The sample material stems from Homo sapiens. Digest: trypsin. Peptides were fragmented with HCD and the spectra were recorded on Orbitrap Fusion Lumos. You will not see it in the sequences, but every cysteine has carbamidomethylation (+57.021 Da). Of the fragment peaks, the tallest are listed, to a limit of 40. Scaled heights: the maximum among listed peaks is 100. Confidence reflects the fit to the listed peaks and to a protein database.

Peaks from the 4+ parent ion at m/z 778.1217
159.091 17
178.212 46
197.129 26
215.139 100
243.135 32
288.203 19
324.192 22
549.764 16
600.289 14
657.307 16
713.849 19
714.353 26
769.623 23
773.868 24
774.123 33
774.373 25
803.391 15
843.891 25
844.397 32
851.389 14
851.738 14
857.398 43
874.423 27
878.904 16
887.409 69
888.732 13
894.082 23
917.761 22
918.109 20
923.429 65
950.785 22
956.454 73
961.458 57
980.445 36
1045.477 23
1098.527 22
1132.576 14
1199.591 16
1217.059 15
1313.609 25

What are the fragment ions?
y2 = 288.203, y6 = 803.391, y7 = 874.423, y8 = 961.458, y9 = 1098.527, y9++ = 549.764, y10++ = 600.289, y11 = 1313.609, y11++ = 657.307, y12++ = 713.849, y14++ = 843.891, y15++ = 887.409, y16++ = 980.445, y22+++ = 923.429, y23+++ = 956.454, b2 = 243.135, y7-NH3 = 857.398, y15-NH3++ = 878.904, b3-H2O = 324.192, b9-H2O = 1132.576, a2 = 215.139, precursor-NH3++++ = 773.868, imm W = 159.091, y12++ isotope = 714.353, precursor-NH3++++ isotope = 774.123, precursor-NH3++++ 2nd isotope = 774.373, y14++ isotope = 844.397

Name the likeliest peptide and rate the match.
1. EIVAQHTK[+114.0429]EWSEMINTHSAEEQEIR [very high]

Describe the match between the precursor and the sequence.
Calculation gives m/z 778.1215, hence an error of +0.2 ppm.